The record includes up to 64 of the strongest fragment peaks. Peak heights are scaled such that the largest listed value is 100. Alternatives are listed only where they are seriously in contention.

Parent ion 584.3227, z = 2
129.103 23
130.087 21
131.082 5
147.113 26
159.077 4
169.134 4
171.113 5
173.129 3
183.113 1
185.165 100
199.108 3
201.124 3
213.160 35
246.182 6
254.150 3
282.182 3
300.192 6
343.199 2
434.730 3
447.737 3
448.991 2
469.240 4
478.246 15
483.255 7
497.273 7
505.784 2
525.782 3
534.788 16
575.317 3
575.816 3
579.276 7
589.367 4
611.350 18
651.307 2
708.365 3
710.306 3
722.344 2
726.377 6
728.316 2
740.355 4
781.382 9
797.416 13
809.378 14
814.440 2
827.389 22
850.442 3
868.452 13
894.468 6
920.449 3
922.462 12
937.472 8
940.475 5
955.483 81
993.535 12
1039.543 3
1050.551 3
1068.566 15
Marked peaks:
185.165: a2
955.483: y9
213.160: b2
147.113: y1
129.103: y1-H2O
130.087: y1-NH3
534.788: y10²⁺
1068.566: y10
478.246: y9²⁺
797.416: y7
868.452: y8
922.462: b9
937.472: y9-H2O
579.276: b6
246.182: y2
726.377: y6
894.468: a9
300.192: b3
131.082: internal-SA-CO
589.367: y5
469.240: y9-H2O²⁺
159.077: internal-SA
525.782: y10-H2O²⁺
201.124: internal-LS
173.129: internal-LS-CO
575.816: precursor-H2O²⁺ isotope
282.182: b3-H2O
850.442: y8-H2O
1050.551: y10-H2O
575.317: precursor-H2O²⁺
708.365: y6-H2O
434.730: y8²⁺
343.199: y3-NH3
183.113: internal-LS-H2O
Putative peptide: VLSAADKTNVK, carrying a sodium ion in place of a proton (+21.982 Da) at an undetermined site, strong

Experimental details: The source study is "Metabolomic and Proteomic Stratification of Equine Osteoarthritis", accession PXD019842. The specimen is from Equus caballus. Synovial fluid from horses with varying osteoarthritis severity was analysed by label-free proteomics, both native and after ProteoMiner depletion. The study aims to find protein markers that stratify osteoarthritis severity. Recorded for this sample: material: synovial fluid; extract: native (no depletion). Enzyme: trypsin. The data come from Q Exactive.